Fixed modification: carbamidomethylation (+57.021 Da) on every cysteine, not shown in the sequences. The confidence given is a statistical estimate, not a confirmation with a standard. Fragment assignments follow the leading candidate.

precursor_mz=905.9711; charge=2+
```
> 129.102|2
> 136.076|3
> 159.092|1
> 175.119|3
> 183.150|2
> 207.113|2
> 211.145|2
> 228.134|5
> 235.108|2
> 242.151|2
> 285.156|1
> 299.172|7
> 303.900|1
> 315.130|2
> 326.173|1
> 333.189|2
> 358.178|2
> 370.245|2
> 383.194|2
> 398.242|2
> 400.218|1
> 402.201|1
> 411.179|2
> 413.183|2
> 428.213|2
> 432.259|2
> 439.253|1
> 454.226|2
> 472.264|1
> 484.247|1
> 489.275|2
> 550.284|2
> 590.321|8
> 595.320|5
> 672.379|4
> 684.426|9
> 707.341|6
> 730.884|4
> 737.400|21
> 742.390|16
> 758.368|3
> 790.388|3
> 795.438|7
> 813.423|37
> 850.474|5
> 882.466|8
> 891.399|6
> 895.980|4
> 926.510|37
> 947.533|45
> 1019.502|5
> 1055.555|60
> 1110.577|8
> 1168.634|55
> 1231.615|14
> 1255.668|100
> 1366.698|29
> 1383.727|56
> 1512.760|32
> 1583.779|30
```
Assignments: 175.119 (y1 +R) | 333.189 (y3 +AS) | 432.259 (y4 +V) | 595.320 (y5 +Y) | 742.390 (y6 +F) | 813.423 (y7 +A) | 926.510 (y8 +I) | 1055.555 (y9 +E) | 1168.634 (y10 +L) | 1255.668 (y11 +S) | 1383.727 (y12 +Q) | 1512.760 (y13 +E) | 228.134 (b2 +LN) | 299.172 (b3 +A) | 428.213 (b4 +E) | 1366.698 (y12-NH3) | 400.218 (a4) | 315.130 (NAE internal) | 136.076 (imm Y)
Leading candidate: LNAEQSLEIAFYVASR (near certain)
Modifications: none
Precursor mass error: +0.8 ppm
Explained intensity: 67%
Bonds covered: 13 of 15
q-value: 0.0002
Protein match: Phospho-2-dehydro-3-deoxyheptonate aldolase (PPAR00522_LOCUS17952, A0A7S0YNX8)
Neutral mass: 1809.928 Da
Order not shown by the fragments: L1-N2, A14-S15

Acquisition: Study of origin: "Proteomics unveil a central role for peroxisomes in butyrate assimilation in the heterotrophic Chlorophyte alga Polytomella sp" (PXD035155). The material is from Polytomella sp. SAG 198.80. Experimental condition: strain: SAG 198.80; material: cells; medium: HAP medium with acetate (1 gC/L); time: exponential growth phase. The digestion used trypsin. The experiment used Q Exactive HF as its mass spectrometer.